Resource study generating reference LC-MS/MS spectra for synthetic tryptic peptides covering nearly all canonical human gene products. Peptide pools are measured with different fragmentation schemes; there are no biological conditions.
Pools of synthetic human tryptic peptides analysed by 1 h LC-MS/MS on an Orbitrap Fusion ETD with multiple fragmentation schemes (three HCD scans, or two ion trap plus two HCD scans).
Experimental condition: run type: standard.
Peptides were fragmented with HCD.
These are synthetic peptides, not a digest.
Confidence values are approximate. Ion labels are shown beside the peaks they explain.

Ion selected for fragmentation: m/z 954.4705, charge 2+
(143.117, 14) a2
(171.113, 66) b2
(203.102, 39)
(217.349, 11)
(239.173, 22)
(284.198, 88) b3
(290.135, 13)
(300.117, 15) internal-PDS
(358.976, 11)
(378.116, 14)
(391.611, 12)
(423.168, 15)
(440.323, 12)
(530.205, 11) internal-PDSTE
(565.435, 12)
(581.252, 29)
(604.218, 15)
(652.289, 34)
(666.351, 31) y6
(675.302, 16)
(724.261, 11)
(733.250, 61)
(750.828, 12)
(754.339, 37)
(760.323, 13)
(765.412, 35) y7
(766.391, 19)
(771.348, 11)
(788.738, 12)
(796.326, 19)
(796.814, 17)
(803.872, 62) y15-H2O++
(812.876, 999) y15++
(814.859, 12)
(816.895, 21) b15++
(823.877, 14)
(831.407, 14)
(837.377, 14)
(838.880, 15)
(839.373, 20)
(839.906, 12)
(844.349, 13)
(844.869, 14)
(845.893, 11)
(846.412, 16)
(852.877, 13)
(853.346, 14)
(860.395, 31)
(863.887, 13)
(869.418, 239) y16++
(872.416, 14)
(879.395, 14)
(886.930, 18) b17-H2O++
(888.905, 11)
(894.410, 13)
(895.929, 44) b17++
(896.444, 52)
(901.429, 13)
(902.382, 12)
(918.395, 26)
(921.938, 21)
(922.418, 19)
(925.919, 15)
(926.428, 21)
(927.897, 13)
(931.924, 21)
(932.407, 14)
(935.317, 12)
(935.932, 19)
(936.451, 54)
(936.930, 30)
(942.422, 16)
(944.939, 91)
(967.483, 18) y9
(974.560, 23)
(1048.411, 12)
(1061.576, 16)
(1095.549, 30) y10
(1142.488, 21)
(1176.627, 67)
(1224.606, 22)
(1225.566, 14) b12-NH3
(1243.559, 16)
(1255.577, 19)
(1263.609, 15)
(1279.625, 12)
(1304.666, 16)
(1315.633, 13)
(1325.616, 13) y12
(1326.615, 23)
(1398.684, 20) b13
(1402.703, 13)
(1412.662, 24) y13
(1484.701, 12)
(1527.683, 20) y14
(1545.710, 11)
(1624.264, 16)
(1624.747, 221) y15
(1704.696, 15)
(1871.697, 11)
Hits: {"AVIPDSTEQSDVRFSSAV": "99%"}
Modified residues: none
Error: -0.4 ppm
Explained intensity: 56%
Measured neutral mass: 1906.926 Da
Order taken from the database: A1-V2, T7-E8, S10-D11, F14-S15, S16-A17